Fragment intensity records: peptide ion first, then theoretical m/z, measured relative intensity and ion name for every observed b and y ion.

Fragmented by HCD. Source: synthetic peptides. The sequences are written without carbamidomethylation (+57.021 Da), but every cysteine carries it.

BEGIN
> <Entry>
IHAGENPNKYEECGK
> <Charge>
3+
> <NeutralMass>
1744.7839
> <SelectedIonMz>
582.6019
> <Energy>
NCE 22
#MZ I assignment
251.150 338 b2
322.187 46 b3
364.165 15 y3
562.756 46 y9++
619.777 61 y10++
622.294 46 b6
691.820 15 b12++
712.809 123 y12++
748.328 999 y13++
785.313 61 y6
816.857 31 y14++
END

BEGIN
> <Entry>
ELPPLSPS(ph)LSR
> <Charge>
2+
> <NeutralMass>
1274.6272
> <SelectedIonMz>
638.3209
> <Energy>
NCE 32
#MZ I assignment
175.119 90 y1
243.134 110 b2
262.151 30 y2
375.235 30 y3
517.258 999 y9++
639.286 60 y5
726.318 60 y6
936.455 220 y8
1033.508 130 y9
END

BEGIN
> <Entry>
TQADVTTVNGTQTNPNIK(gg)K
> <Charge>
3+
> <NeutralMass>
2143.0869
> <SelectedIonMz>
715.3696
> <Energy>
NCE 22
#MZ I assignment
147.113 50 y1
230.114 460 b2
301.151 100 b3
357.219 40 y5++
389.251 70 y2
414.240 20 y6++
416.178 70 b4
464.764 20 y7++
502.335 10 y3
515.246 70 b5
579.317 20 y9++
607.828 50 y10++
616.294 30 b6
664.849 80 y11++
713.430 240 y5
717.341 30 b7
764.908 90 y13++
815.431 240 y14++
816.410 60 b8
827.473 80 y6
864.966 90 y15++
922.479 240 y16++
928.521 130 y7
957.998 999 y17++
987.474 20 b10
1056.580 70 y8
1088.522 20 b11
1214.649 50 y10
1328.692 80 y11
END

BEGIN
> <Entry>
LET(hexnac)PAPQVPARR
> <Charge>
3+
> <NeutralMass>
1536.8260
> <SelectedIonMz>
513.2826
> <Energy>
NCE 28
#MZ I assignment
175.119 140 y1
243.134 370 b2
412.248 260 y7++
447.767 70 y8++
496.293 999 y9++
499.310 90 y4
598.378 20 y5
648.357 20 y10++
823.490 90 y7
894.527 20 y8
991.580 70 y9
END

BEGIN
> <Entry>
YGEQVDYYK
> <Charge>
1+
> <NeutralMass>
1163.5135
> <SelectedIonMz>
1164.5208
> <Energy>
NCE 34
#MZ I assignment
147.113 240 y1
221.092 260 b2
310.176 490 y2
350.135 519 b3
473.239 649 y3
478.193 799 b4
577.262 320 b5
588.266 999 y4
687.335 460 y5
692.289 579 b6
815.393 140 y6
855.352 290 b7
944.436 100 y7
1001.457 110 y8
1018.415 80 b8
END

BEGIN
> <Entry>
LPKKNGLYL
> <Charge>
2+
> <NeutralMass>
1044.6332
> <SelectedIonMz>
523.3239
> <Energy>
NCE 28
#MZ I assignment
132.102 50 y1
211.144 50 b2
295.165 170 y2
319.703 20 b6++
376.245 10 b7++
418.255 120 y7++
457.777 330 b8++
466.782 999 y8++
581.377 10 b5
638.398 60 b6
707.409 80 y6
751.482 150 b7
835.504 160 y7
914.546 60 b8
932.556 160 y8
END

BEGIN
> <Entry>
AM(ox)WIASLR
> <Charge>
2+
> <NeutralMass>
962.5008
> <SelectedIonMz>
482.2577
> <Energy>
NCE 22
#MZ I assignment
175.119 20 y1
219.080 410 b2
288.203 20 y2
373.221 30 y6++
375.235 80 y3
405.159 160 b3
446.272 320 y4
446.739 120 y7++
518.243 60 b4
559.356 250 y5
589.280 20 b5
745.436 999 y6
END

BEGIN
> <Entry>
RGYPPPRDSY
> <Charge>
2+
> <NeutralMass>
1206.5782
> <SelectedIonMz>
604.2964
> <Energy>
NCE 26
#MZ I assignment
182.081 110 y1
214.130 30 b2
269.113 50 y2
377.193 280 b3
412.730 190 b7++
416.203 70 y7++
470.243 999 b8++
474.246 90 b4
513.759 170 b9++
734.347 60 y6
831.400 240 y7
994.463 50 y8
1051.484 220 y9
END